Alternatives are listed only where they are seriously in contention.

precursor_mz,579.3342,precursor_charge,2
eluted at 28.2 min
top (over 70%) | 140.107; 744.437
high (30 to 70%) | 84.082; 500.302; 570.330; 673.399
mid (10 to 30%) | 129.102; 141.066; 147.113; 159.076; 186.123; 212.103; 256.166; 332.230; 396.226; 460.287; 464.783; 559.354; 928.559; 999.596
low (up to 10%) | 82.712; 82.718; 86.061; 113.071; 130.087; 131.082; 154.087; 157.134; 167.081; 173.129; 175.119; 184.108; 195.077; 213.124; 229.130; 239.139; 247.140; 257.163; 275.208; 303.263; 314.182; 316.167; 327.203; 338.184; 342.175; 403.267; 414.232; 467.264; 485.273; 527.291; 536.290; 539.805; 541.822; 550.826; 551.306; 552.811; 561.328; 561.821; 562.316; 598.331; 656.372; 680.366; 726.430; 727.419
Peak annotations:
- imm(K-NH3), 84.082
- y1-H2O+, 129.102
- y1-NH3+, 130.087
- a2+, 131.082
- b2-H2O+, 141.066
- y1+, 147.113
- b2+, 159.076
- int GK, 186.123
- b3-H2O+, 212.103
- int AK[Propionyl], 256.166
- int AGK, 257.163
- y2+, 275.208
- int GAGK, 314.182
- int AK[Propionyl]A, 327.203
- y3+, 332.230
- int ANVG, 342.175
- b4-H2O+, 396.226
- y4+, 403.267
- b4+, 414.232
- y5+, 460.287
- y9++, 464.783
- b5-H2O+, 467.264
- b5+, 485.273
- y10++, 500.302
- y11-H2O++, 541.822
- y11++, 550.826
- y6+, 559.354
- parent-H2O++, 570.330
- y7-NH3+, 656.372
- y7+, 673.399
- b7-H2O+, 680.366
- y8+, 744.437
- y9+, 928.559
- y10+, 999.596
Likeliest peptide: GTAK[Propionyl]ANVGAGKK 90%
Mods: propionylation on K4
Formula: C49H88N16O16
Monoisotopic mass: 1156.6564 Da
Error: -2.2 ppm
Bond coverage: 11 of 11
Measured neutral mass: 1156.654 Da
Order taken from the database: none

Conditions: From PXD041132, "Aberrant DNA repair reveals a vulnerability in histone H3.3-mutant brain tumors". Sampled organism(s): Homo sapiens. The digest was prepared with trypsin. Fragment spectra were generated by HCD and measured on Q Exactive HF.